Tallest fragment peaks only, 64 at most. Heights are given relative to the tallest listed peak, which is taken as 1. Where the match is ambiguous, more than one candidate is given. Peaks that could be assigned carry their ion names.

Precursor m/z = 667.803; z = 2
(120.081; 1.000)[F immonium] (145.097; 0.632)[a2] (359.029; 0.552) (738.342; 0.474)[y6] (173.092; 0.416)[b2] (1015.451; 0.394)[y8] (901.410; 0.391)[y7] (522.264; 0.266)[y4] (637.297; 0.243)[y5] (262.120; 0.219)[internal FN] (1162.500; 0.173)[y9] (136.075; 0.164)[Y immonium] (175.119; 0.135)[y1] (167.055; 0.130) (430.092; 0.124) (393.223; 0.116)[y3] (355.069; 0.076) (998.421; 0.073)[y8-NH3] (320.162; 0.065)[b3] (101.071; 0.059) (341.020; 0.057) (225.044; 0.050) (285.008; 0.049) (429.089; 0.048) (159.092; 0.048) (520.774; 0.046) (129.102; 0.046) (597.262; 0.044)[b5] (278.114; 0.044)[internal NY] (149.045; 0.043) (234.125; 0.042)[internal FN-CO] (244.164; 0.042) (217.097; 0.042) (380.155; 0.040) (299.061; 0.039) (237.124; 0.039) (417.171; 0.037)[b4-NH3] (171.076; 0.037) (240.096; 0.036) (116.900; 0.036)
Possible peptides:
* TAFNYTDEAFR - 99%
PTMs: none | Formula: C60H83N15O20 | Intensity explained: 75% | Protein: Probable ATP-dependent RNA helicase DHR1 (ECM16, Q04217) | Position in protein: 598-608 | Precursor neutral mass: 1333.591 Da

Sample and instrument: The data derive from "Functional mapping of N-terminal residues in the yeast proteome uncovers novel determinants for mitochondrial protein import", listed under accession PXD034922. The sample material stems from Saccharomyces cerevisiae. The study tests whether N-terminal acetyltransferases NatA, NatB and NatC bind translating ribosomes that make specific sets of proteins, especially mitochondrial precursors for NatC. Protein A-tagged catalytic subunits (Ard1p, Nat3p, Mak3p) were immunoprecipitated by selective translating ribosome affinity purification, with an untagged strain as control. Co-purified proteins were identified by label-free LC-MS/MS in two independent experiments. Conditions of this sample: strain: BY4741; material: cells; genotype: ARD1-protein A tagged; treatment: bait Ard1p (NatA); extract: IgG affinity purification of translating ribosomes (sel-TRAP). The proteins underwent trypsin digestion. The fragmentation method was HCD, and the measurements were made on Q Exactive.